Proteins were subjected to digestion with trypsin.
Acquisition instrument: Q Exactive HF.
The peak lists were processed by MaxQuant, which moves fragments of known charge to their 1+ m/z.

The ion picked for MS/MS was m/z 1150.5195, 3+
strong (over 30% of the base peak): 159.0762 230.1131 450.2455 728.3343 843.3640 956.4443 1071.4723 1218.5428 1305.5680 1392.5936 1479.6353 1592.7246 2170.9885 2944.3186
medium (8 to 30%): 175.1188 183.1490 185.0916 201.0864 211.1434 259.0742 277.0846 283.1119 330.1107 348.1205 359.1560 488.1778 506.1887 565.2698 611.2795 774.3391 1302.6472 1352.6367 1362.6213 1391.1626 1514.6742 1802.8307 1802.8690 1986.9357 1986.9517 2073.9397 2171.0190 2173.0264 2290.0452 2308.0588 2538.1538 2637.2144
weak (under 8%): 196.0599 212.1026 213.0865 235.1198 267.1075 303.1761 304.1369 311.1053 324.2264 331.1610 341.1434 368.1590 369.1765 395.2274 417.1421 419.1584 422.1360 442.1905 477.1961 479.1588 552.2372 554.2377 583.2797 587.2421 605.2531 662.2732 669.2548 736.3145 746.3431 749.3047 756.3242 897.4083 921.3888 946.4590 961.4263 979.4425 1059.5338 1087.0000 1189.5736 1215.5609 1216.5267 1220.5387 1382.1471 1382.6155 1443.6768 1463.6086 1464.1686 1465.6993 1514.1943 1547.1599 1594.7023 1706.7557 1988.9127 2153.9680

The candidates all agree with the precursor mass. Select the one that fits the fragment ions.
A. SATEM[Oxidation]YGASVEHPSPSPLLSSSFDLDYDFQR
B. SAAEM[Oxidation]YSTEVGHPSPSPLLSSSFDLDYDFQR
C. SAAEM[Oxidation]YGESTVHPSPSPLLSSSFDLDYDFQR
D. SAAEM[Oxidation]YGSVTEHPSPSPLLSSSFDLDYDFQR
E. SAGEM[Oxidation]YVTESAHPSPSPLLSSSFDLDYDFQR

D, which is SAAEM[Oxidation]YGSVTEHPSPSPLLSSSFDLDYDFQR.

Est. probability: 99%
Interpreted peaks:
  1479.6353 y12
  728.3343 y5
  956.4443 y7
  450.2455 y3
  2944.3186 y26
  1305.5680 y10
  1071.4723 y8
  1218.5428 y9
  843.3640 y6
  159.0762 b2
  1592.7246 y13
  230.1131 b3
  1392.5936 y11
  1986.9517 y17
  359.1560 b4
  348.1205 internal AEM[Oxidation]
  2171.0190 y19
  2538.1538 y22
  201.0864 internal AE
  277.0846 internal EM[Oxidation]
  2308.0588 y20
  1391.1626 y25++
  185.0916 internal PS
  506.1887 b5
  175.1188 y1
  2637.2144 y23
  211.1434 internal PL
  1802.8690 y15
  565.2698 y4
  488.1778 b5-H2O
  2290.0452 y20-H2O
  183.1490 internal PL-CO
  1362.6213 y24++
  283.1119 internal M[Oxidation]Y-CO
  259.0742 internal EM[Oxidation]-H2O
  330.1107 internal AEM[Oxidation]-H2O
  2073.9397 y18
  605.2531 b6-CH4SO
  341.1434 b4-H2O
  235.1198 internal HP
  442.1905 b5-CH4SO
  303.1761 y2
  1382.6155 y25-NH3++
  1382.1471 y25-H2O++
  662.2732 b7-CH4SO
  669.2548 b6
  311.1053 internal M[Oxidation]Y
  212.1026 b3-H2O
  324.2264 internal PLL
  395.2274 internal PSPL
  419.1584 internal AAEM[Oxidation]
  1464.1686 y26-NH3++
  331.1610 a4
  369.1765 internal PSPS
  749.3047 b8-CH4SO
  1463.6086 b14
  267.1075 internal EH
  2153.9680 y19-NH3